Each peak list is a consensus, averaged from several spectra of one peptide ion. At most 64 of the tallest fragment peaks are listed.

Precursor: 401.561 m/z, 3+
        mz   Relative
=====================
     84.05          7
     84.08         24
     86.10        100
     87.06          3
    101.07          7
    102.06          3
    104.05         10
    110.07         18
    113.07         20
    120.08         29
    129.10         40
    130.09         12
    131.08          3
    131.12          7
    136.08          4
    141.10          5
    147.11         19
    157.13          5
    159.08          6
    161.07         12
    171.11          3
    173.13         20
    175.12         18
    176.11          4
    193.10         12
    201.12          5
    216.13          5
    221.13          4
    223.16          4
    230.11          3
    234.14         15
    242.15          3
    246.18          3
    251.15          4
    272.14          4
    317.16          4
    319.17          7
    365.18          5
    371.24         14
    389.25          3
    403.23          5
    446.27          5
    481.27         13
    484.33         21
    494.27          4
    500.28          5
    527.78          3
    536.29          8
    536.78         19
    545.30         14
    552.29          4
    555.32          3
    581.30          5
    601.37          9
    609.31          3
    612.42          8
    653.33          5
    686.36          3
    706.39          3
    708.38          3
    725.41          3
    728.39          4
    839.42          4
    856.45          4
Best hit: IQNLRNVMSK
Chance of being right: 0.99
Modified residues: none; Chemical formula: C50H91N17O15S; Theoretical neutral mass: 1201.6601 Da; Share of listed intensity explained: 48%; Backbone bonds with an ion: 5 of 9; Protein match: Pyruvate kinase I (pykF, P0AD61)
Ions assigned: y(1) 147.11; y(2) 234.14; y(3) 365.18; y(8)^2 481.27; y(9)^2 545.30; b(2) 242.15; y(1)-H2O 129.10; y(1)-NH3 130.09; y(2)-H2O 216.13; y(9)-H2O^2 536.29; y(9)-NH3^2 536.78; Imm-Q-NH3 84.05; Imm-K-NH3 84.08; Imm-L/I 86.10; Imm-N 87.06; Imm-Q 101.07; Imm-M 104.05

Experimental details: The analysed material came from Escherichia coli. Note that fragmentation was by HCD.